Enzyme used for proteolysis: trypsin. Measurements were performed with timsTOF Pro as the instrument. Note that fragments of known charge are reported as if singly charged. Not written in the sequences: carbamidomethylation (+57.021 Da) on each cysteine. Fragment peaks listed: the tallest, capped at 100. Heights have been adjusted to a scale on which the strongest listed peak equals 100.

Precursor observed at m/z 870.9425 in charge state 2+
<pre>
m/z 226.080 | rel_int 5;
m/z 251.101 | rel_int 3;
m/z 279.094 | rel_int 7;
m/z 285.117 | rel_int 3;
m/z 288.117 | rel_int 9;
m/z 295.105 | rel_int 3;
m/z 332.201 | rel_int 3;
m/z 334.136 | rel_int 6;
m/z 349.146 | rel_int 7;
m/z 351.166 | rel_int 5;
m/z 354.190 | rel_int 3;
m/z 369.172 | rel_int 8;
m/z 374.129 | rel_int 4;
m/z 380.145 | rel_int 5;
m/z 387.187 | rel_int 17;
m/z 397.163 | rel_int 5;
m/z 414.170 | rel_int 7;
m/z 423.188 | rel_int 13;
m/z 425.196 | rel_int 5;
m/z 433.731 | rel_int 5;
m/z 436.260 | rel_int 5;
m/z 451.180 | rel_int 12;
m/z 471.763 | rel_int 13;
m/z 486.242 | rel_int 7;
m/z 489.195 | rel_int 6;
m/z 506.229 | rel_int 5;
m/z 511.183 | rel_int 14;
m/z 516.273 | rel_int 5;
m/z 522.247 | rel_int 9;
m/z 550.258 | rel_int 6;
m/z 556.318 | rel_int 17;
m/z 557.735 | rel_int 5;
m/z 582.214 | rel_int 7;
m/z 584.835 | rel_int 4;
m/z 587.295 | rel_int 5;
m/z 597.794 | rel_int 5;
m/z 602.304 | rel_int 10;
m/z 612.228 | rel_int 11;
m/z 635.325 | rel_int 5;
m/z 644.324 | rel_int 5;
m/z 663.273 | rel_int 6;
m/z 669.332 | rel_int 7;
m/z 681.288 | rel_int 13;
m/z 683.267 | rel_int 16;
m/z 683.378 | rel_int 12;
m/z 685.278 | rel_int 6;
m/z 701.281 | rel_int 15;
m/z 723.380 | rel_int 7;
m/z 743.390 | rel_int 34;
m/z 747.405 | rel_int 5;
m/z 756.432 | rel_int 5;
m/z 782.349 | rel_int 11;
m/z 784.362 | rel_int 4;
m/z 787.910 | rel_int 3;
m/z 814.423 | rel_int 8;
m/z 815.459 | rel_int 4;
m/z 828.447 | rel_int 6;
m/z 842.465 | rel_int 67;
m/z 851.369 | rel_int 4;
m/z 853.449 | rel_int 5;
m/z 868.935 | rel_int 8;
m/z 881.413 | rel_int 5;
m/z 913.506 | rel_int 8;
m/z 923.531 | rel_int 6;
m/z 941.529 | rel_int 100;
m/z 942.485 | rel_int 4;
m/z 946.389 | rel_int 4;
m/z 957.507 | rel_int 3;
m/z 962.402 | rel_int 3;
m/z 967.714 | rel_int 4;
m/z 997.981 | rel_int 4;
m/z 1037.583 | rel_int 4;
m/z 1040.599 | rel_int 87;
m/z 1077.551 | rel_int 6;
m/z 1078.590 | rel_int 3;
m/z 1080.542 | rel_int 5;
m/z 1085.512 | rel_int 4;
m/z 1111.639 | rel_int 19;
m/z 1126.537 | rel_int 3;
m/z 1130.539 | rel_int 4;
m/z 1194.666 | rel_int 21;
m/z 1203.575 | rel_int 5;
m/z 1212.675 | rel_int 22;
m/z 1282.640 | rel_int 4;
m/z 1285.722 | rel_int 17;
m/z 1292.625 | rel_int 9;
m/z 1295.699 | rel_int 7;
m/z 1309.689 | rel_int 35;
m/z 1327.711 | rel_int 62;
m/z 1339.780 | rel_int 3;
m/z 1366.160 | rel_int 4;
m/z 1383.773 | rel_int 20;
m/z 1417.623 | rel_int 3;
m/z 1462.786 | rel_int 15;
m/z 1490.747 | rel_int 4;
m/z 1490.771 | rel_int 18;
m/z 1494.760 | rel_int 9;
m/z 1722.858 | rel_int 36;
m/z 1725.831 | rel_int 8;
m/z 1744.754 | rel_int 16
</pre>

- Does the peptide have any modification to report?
  No.

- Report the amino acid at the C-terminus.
  T = threonine.

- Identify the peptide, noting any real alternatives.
  ISGEKEVVVVATDYMT
Match probability: 99%

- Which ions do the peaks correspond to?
  414.170,y3
701.281,y6
387.187,b4
644.324,b6
743.390,b7
842.465,b8
941.529,b9
1040.599,b10
1111.639,b11
556.318,b11^2
1212.675,b12
1327.711,b13
1490.771,b14
511.183,y4-H2O
612.228,y5-H2O
683.267,y6-H2O
881.413,y8-H2O
669.332,y12-NH3^2
369.172,b4-H2O
923.531,b9-H2O
1194.666,b12-H2O
1309.689,b13-H2O
1462.786,a14
288.117,int(ATD)
380.145,int(TDY)
451.180,int(ATDY)

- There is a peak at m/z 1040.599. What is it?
  Identity of m/z 1040.599: b10 - the first 10 residues (ISGEKEVVVV), charge 1+.

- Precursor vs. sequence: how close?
  The expected m/z is 870.9399, making the error +3.0 ppm.

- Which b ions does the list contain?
  b4, b6, b7, b8, b9, b10, b11, b12, b13 and b14.

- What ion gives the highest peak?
  At m/z 941.529 the ion is b9, which denotes the first 9 residues (ISGEKEVVV), charge 1+.